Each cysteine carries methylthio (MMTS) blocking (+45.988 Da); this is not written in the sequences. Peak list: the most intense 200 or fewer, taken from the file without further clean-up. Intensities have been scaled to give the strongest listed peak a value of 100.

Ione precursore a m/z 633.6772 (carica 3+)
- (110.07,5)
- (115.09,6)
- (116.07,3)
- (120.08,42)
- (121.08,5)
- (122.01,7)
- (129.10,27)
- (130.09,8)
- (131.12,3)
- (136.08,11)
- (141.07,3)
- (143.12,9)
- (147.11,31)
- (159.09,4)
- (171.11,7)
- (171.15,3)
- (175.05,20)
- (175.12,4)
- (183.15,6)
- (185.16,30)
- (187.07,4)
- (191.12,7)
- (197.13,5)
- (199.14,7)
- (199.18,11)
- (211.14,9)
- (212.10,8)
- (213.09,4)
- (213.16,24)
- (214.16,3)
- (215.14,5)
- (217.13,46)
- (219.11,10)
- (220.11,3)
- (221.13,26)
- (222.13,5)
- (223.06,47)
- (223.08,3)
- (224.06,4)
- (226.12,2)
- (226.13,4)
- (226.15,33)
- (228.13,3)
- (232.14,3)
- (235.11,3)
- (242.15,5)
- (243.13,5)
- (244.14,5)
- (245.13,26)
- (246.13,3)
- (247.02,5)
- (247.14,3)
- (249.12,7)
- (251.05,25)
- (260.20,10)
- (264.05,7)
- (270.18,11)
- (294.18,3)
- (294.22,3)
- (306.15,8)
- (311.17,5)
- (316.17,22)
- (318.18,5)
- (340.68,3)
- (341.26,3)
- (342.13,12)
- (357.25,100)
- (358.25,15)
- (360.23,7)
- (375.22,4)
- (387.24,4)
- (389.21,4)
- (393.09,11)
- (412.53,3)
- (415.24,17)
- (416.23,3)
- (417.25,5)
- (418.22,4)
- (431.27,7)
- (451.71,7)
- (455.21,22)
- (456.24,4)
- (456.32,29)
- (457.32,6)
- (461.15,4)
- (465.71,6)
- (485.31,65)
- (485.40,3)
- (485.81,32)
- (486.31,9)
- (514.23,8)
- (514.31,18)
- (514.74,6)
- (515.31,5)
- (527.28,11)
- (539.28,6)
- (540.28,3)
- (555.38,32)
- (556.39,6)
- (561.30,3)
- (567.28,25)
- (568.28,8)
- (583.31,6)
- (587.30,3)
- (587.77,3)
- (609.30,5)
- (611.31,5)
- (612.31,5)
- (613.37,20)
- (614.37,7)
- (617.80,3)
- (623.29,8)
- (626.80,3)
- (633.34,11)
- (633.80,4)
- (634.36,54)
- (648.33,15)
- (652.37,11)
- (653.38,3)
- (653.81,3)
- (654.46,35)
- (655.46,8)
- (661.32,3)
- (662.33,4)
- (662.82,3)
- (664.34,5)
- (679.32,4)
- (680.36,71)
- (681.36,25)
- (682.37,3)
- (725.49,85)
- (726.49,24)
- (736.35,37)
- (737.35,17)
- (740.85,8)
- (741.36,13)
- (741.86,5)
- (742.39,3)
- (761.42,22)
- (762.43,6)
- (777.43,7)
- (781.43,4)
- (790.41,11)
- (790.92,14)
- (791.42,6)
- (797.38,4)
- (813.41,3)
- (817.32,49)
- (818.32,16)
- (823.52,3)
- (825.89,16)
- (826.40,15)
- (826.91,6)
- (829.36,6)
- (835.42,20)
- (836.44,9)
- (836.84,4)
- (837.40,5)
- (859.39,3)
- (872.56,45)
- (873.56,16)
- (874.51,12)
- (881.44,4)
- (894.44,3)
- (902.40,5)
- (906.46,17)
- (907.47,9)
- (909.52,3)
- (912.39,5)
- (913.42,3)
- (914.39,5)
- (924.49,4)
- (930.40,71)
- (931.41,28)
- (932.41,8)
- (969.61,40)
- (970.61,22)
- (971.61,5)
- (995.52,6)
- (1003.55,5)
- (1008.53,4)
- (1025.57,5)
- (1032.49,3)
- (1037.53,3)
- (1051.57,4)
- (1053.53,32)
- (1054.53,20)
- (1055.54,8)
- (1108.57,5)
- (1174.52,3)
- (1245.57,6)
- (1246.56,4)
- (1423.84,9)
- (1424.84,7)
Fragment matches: y3 (357.25), y7 (725.49), internal PKPDEL (680.36), b8 (930.40), y9++ (485.31), b7 (817.32), a2 (223.06), internal PF-CO (217.13), y8 (872.56), imm. F (120.08), y9 (969.61), y6 (654.46), internal PK (226.15), y9++ iso1 (485.81), y5 (555.38), y1 (147.11), y4 (456.32), b8 iso1 (931.41), y1-H2O (129.10), internal PF (245.13), b2 (251.05), internal PKPDEL iso1 (681.36), internal PKPDE (567.28), y7 iso1 (726.49), y9 iso1 (970.61), internal PFA (316.17), internal PDEL (455.21), internal PFAVVV (613.37), internal PFAV (415.24), y8 iso1 (873.56), b7 iso1 (818.32), y3 iso1 (358.25), internal PDE (342.13), internal AVV (270.18), y2 (260.20), internal FA (219.11), y9++ iso2 (486.31), internal AV-CO (143.12), internal LP (211.14), b9++ (514.23), y6 iso1 (655.46), internal PKPDE iso1 (568.28), b11++ (623.29), b8 iso2 (932.41), y1-NH3 (130.09), internal VV (199.14), internal FA-CO (191.12), internal PFAVVV iso1 (614.37), internal AV (171.11), y5 iso1 (556.39), b11 (1245.57), b8++ (465.71), y4 iso1 (457.32), b9++ iso1 (514.74), internal LP-CO (183.15), internal FAVV (417.25), internal FAV (318.18), imm. F iso1 (121.08), internal EL-CO (215.14), b8-H2O (912.39), internal VP (197.13), internal EL (243.13), internal PD (213.09), b11 iso1 (1246.56), a2 iso1 (224.06), internal PF iso1 (246.13), b10 (1174.52), b10++ (587.77), internal VV-CO (171.15)
First choice: TCPKPDELPFAVVVPLK [confident]
PTMs: only the fixed ones
Calculated monoisotopic mass: 1898.0046 Da
Matched intensity: 60%
Bond coverage: 11 of 16
Protein: Beta-2-glycoprotein 1 (Apoh, A6HK92)
Location: 22-38
Residues whose order the peaks leave open: T1-C2, P3-E7
Apparently also in the isolation window: IVFAVGNFWGR (2+), giving y1 (175.12), b2 (213.16), y2 (232.14), b3 (360.23), b4 (431.27), y6 (736.35), y7 (835.42), y8 (906.46), y9 (1053.53)

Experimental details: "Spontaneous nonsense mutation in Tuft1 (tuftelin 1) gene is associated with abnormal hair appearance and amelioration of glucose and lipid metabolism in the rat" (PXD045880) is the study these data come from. The analysed material came from Rattus norvegicus. Conditions of this sample: strain: BXH6 recombinant inbred; material: liver; genotype: Tuft1 nonsense mutant. Proteolytic enzyme: trypsin. Measured on Orbitrap Exploris 480 (HCD).